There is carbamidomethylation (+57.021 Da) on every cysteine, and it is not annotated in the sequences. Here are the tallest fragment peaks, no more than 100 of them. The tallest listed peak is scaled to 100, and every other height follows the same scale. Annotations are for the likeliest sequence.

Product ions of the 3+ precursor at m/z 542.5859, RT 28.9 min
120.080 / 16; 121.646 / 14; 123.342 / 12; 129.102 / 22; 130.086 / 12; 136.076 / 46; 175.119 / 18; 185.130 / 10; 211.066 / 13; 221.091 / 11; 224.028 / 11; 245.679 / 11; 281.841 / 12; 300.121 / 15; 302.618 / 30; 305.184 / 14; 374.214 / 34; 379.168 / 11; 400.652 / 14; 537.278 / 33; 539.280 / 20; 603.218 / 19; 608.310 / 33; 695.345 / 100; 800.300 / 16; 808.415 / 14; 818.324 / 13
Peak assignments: {"y1 +R": 175.119, "y4 +GAA": 374.214, "y5 +Y": 537.278, "y6 +A": 608.310, "y7 +S": 695.345, "y8 +I": 808.415, "b3 +PSD": 300.121, "b6 +STD": 603.218, "b8 +QS": 818.324, "b8-H2O": 800.300, "internal-YG": 221.091, "imm Y": 136.076}
Sequence: PSDSTDQSISAYGAAR (high)
Molecular formula: C66H104N20O28
Monoisotopic mass: 1624.7329 Da
Mass error: +1.8 ppm
Explained intensity: 61%
Bond coverage: 8 of 15
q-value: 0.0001
Protein: Xylulose 5-phosphate/Fructose 6-phosphate phosphoketolase N-terminal domain-containing protein (ASPBRDRAFT_137379, A0A1L9U589)
Protein's organism: Aspergillus brasiliensis
Neutral mass: 1624.736 Da

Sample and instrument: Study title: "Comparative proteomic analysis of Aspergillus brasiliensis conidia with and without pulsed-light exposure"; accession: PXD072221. The biological material was derived from Aspergillus brasiliensis CBS 101740. The proteins were cleaved with trypsin. Spectra from Q Exactive HF.